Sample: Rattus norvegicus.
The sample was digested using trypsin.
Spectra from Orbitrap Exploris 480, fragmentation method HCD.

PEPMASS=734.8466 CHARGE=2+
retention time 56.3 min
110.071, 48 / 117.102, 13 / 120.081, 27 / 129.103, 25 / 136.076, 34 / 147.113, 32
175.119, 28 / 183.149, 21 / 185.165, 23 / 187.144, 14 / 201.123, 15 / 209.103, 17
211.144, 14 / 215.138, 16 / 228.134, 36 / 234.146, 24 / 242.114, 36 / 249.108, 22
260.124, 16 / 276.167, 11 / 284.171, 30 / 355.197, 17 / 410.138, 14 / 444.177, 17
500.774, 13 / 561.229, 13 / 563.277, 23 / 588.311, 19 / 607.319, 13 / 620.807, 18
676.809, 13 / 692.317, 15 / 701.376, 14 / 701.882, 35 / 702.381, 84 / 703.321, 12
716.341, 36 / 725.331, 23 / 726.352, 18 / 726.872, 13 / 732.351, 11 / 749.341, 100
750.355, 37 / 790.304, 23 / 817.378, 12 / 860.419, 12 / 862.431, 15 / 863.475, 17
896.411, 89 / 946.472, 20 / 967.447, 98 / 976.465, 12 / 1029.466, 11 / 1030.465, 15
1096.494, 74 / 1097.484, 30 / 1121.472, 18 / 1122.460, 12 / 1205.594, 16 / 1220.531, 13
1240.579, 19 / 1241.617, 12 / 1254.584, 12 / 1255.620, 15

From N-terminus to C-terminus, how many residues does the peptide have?
Its length is 14 residues.

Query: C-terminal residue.
R, arginine.

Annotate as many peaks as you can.
  175.12 y1 +R
  276.17 y2 +T
  563.28 y5 +SAE
  692.32 y6 +E
  749.34 y7 +G
  896.41 y8 +F
  967.45 y9 +A
  1096.49 y10 +E
  260.12 b3 +AST
  242.11 b3-H2O
  355.20 b4-H2O
  120.08 Imm-F

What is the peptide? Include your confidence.
* ASTLEAFGESAETR (confidence 99%)

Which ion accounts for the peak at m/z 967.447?
Peak at m/z 967.447, assigned y9: the last 9 residues (AFGESAETR), charge 1+.

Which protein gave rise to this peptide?
Tubulin-specific chaperone D (Tbcd, A0A8I5ZJB6), residues 24 to 37; the same sequence is also encoded elsewhere (other genes: 1).

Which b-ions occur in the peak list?
b3.